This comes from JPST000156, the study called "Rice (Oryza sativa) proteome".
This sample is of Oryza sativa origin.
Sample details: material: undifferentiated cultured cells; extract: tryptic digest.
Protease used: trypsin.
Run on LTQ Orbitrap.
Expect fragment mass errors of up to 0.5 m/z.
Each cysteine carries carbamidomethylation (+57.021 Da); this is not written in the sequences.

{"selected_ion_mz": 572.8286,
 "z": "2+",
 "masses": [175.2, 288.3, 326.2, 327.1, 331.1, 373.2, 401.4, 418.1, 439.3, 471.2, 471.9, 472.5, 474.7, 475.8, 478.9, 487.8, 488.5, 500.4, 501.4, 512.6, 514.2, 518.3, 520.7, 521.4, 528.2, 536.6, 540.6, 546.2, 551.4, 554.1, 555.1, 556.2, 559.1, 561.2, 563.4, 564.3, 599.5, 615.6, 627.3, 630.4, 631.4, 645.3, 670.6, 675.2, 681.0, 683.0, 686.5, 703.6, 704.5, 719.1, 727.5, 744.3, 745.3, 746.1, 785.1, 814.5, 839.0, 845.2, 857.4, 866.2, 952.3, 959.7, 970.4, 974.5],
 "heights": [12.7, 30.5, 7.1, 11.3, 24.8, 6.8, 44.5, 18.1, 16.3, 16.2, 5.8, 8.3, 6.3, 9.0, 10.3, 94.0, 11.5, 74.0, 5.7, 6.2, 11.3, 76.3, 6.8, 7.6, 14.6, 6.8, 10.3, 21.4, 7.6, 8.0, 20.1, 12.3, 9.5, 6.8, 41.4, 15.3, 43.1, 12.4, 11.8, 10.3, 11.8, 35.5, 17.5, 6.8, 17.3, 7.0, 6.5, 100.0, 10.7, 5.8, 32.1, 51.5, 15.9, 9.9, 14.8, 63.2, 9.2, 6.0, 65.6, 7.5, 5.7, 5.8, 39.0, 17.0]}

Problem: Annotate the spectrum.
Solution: y1 +R 175.2; y2 +I 288.3; y3 +L 401.4; y4 +V 500.4; y5 +V 599.5; y6 +A 670.6; y7 +G 727.5; y8 +S 814.5; y9 +C 974.5; y9^2 487.8; b3 +GLC 331.1; b4 +S 418.1; b6 +GA 546.2; b7 +V 645.3; b8 +V 744.3; b9 +L 857.4; b10 +I 970.4; b6-H2O 528.2; b7-H2O 627.3; p-H2O^2 563.4; y4+i 501.4; b8+i 745.3

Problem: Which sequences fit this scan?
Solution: GLCSGAVVLIR
Match probability: 99%

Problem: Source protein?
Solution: Fructose/tagatose bisphosphate aldolase (P0603C10.39-1, B9FSL7), residues 88 to 98.

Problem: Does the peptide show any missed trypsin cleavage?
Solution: No missed sites.